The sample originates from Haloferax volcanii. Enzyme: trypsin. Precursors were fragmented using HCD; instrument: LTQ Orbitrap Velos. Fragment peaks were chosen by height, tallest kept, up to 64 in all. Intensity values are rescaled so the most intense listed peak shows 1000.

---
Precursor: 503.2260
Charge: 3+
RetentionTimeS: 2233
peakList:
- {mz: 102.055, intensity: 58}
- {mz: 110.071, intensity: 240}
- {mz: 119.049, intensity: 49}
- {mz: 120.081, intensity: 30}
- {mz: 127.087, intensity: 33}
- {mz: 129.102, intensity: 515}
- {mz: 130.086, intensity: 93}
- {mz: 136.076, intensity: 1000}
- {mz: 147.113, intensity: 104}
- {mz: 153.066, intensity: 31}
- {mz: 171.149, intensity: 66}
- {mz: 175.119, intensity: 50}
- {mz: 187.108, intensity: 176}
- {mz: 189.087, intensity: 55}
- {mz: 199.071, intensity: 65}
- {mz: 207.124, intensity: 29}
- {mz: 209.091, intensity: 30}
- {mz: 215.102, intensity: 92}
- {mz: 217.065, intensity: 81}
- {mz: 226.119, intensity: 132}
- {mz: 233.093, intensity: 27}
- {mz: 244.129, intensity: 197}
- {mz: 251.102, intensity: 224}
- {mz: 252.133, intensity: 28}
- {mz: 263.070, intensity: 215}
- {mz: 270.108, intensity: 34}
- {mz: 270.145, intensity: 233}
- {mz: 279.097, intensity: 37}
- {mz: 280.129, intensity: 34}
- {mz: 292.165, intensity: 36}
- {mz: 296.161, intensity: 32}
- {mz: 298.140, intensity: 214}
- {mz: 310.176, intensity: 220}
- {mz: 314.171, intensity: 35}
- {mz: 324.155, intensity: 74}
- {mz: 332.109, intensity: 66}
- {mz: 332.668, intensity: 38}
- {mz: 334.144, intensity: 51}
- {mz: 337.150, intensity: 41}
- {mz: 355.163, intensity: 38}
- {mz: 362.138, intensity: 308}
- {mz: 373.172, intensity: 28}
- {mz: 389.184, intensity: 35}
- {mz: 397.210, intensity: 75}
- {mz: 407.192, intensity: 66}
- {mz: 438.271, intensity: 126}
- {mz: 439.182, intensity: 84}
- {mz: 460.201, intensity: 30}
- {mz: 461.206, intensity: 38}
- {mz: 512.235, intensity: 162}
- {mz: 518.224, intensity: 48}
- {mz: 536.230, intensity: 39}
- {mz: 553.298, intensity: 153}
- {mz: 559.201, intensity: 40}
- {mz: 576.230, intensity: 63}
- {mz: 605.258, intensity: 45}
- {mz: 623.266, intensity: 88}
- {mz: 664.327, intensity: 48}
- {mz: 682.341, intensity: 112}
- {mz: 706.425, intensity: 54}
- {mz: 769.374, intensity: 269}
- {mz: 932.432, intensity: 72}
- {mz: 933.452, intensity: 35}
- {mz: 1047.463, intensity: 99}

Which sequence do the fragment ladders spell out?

The precursor appears at m/z 503.2260 with charge 3+; its neutral mass is 1506.656 Da.

Starting from water plus a proton (19.018), the y series reads from the C-terminus:
y1 147.113: +128.095 = K
y2 310.176: +163.063 = Y
y3 438.271: +128.095 = K
y4 553.298: +115.027 = D
y5 682.341: +129.043 = E
y6 769.374: +87.033 = S
y7 932.432: +163.058 = Y
y8 1047.463: +115.031 = D
How far from the last y ion to MH+? 460.20 = an unread stretch

b ladder, starting at 1.007 for a proton, read from the N-terminus:
b2 263.070: +262.063 = a gap consistent with D + M(+15.99), or M + M
b3 362.138: +99.068 = V
b4 461.206: +99.068 = V
b5 576.230: +115.024 = D

Reading, N- to C-terminus: <gap 262.063>VVDYSEDKYK (unresolved stretches are given as masses).

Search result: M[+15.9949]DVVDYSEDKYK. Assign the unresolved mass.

262.063 Da is M[+15.9949]D, whose residues add up to 262.062.
Peptide mass: 1506.655 Da (calculated).

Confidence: 0.99
Identified fragments: 102.055 immonium E, 129.102 y1-H2O, 130.086 y1-NH3, 136.076 immonium Y, 147.113 y1, 187.108 internal DV-CO, 199.071 b2-CH4SO, 215.102 internal DV, 233.093 internal YS-H2O, 244.129 internal DK, 251.102 internal YS, 263.070 b2, 279.097 internal DY, 292.165 y2-H2O, 298.140 b3-CH4SO, 310.176 y2, 314.171 internal DVV, 332.109 internal SED, 332.668 y5-H2O²⁺, 334.144 a3, 355.163 internal EDK-H2O, 362.138 b3, 373.172 internal EDK, 397.210 b4-CH4SO, 407.192 internal DKY, 438.271 y3, 460.201 internal SEDK, 461.206 b4, 512.235 b5-CH4SO, 553.298 y4, 576.230 b5, 664.327 y5-H2O, 682.341 y5, 769.374 y6, 932.432 y7, 1047.463 y8